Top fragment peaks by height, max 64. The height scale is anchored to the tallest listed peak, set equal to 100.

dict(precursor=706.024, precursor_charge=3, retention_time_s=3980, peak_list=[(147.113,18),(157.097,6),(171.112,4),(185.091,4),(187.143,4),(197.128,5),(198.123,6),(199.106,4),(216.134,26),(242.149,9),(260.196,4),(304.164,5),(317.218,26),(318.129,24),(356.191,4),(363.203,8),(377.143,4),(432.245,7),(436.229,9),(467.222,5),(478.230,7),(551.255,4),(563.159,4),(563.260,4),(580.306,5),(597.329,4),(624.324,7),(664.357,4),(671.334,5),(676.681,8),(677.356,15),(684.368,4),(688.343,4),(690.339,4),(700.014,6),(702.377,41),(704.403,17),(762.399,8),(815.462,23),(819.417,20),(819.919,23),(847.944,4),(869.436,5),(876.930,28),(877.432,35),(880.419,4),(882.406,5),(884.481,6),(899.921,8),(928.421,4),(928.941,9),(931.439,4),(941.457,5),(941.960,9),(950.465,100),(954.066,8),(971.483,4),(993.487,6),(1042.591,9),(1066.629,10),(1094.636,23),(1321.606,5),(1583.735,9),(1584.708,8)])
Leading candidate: SKFDNLYGC[Carbamidomethyl]RESLIDGIK at M+1 [strong, 90%]
Modified residues: carbamidomethylation on C9
Share of listed intensity explained: 52%
Taxon: Homo sapiens
Precursor neutral mass: 2115.050 Da (M+1 peak)
What each peak is:
| m/z | ion |
|---|---|
| 147.113 | y1 |
| 171.112 | int(GI) |
| 198.123 | b2-H2O |
| 199.106 | b2-NH3 |
| 216.134 | b2 |
| 260.196 | y2 |
| 317.218 | y3 |
| 363.203 | b3 |
| 377.143 | int(FDN) |
| 432.245 | y4 |
| 478.230 | b4 |
| 624.324 | y11^2+ |
| 676.681 | y17^3+ |
| 700.014 | precursor-NH3^3+ |
| 762.399 | y13^2+ |
| 819.417 | y14^2+ |
| 819.919 | y14^2+ iso1 |
| 876.930 | y15^2+ |
| 877.432 | y15^2+ iso1 |
| 899.921 | b15^2+ |
| 941.457 | y16-H2O^2+ |
| 941.960 | y16-NH3^2+ |
| 950.465 | y16^2+ |

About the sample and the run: The material is from Homo sapiens. Sample details: strain: NB4; material: cells; medium: RPMI-1640; method: label-free nanoLC-MS/MS, Q Exactive, Top10 HCD. The proteins were cleaved with trypsin. The data were collected using HCD fragmentation.